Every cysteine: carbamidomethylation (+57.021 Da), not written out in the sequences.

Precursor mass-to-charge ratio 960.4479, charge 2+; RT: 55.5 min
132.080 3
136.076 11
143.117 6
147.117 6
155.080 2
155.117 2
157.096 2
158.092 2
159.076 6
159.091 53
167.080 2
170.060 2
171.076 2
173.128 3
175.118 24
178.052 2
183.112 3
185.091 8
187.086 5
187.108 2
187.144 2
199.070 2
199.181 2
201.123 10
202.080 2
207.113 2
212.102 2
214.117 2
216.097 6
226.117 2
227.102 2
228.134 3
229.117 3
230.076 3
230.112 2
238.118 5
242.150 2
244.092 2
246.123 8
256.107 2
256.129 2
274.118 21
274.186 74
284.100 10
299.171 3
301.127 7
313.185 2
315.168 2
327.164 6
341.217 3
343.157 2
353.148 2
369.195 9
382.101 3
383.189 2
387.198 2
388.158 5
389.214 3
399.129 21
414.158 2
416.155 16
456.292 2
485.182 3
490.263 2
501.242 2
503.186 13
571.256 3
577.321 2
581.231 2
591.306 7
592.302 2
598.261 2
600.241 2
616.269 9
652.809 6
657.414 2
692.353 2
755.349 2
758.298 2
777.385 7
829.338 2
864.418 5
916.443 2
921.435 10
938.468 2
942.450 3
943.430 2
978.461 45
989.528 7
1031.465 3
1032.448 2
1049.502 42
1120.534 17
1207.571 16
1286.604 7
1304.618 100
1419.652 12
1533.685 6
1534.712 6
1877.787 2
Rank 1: ISWNDPSAAGGSWTTDVR
Conf.: high
PTMs: none
Elemental formula: C83H122N24O29
Calculated monoisotopic mass: 1918.8810 Da
Error: +0.2 ppm
Matched intensity: 78%
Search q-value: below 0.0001
Source protein: Uncharacterized protein (PHATRDRAFT_48661, B7G814)
Location: 300-317
Observed mass: 1918.881 Da
Matched peaks: 157.10 -> int PS-CO | 158.09 -> y1-NH3 | 159.08 -> int SA | 159.09 -> imm W | 167.08 -> int PS-H2O | 173.13 -> a2 | 175.12 -> y1 | 183.11 -> b2-H2O | 185.09 -> int PS | 201.12 -> b2 | 202.08 -> int GGS | 212.10 -> int SAA-H2O | 230.08 -> int ND | 230.11 -> int SAA | 238.12 -> int PSA-H2O | 246.12 -> int SW-CO | 256.11 -> int SW-H2O | 256.13 -> int PSA | 274.12 -> int SW | 274.19 -> y2 | 301.13 -> int WN | 327.16 -> int PSAA | 369.20 -> b3-H2O | 387.20 -> b3 | 388.16 -> int SWN | 389.21 -> y3 | 414.16 -> int NDPS | 416.16 -> int WND | 490.26 -> y4 | 501.24 -> b4 | 503.19 -> int SWND | 591.31 -> y5 | 598.26 -> b5-H2O | 616.27 -> b5 | 652.81 -> y13++ | 777.39 -> y6 | 864.42 -> y7 | 921.44 -> y8 | 978.46 -> y9 | 1049.50 -> y10 | 1120.53 -> y11 | 1207.57 -> y12 | 1286.60 -> y13-H2O | 1304.62 -> y13 | 1419.65 -> y14 | 1533.69 -> y15

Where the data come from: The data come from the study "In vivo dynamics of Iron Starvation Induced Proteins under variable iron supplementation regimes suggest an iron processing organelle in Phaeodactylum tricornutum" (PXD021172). The sample was sourced from Phaeodactylum tricornutum. Digestion was done with trypsin. Spectrometer: Q Exactive Plus.